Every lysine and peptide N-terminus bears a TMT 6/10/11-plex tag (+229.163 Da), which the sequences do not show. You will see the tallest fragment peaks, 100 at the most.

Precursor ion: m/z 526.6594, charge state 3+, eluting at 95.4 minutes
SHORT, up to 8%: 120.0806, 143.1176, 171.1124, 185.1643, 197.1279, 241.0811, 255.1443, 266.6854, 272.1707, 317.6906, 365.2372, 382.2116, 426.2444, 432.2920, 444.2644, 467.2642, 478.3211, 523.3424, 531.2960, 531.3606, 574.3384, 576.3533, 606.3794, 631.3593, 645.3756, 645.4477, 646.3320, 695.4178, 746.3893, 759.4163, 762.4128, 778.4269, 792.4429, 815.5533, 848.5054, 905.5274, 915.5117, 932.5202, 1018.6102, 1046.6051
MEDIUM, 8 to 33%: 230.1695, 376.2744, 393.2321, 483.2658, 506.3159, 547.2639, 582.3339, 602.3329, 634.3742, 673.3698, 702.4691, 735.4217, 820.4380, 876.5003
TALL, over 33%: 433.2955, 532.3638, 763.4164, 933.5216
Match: YLQEIGLVGK 99%
PTMs: only the fixed ones
Molecular formula: C68[13C]8H126N14[15N]2O19
Explained intensity: 78%
Bonds covered: 9 of 9
Organism: Drosophila melanogaster
Neutral mass: 1576.956 Da
Order taken from the database: none
Peak assignments: 143.1176 [int. IG-CO] | 171.1124 [int. IG] | 230.1695 [whole tag] | 266.6854 [y3 2+] | 365.2372 [a1] | 376.2744 [y1] | 393.2321 [b1] | 433.2955 [y2] | 478.3211 [a2] | 506.3159 [b2] | 532.3638 [y3] | 606.3794 [a3] | 634.3742 [b3] | 645.4477 [y4] | 702.4691 [y5] | 735.4217 [a4] | 746.3893 [b4-NH3] | 763.4164 [b4] | 815.5533 [y6] | 848.5054 [a5] | 876.5003 [b5] | 905.5274 [a6] | 915.5117 [b6-H2O] | 933.5216 [b6] | 1018.6102 [a7] | 1046.6051 [b7]

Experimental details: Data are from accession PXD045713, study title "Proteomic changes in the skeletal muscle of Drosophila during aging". Taxonomy: Drosophila melanogaster. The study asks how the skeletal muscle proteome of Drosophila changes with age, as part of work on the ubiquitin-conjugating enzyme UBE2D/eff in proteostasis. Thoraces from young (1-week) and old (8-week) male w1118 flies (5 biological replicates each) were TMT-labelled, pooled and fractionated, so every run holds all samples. Enzyme: trypsin. Instrument: Orbitrap Fusion (fragmentation by HCD).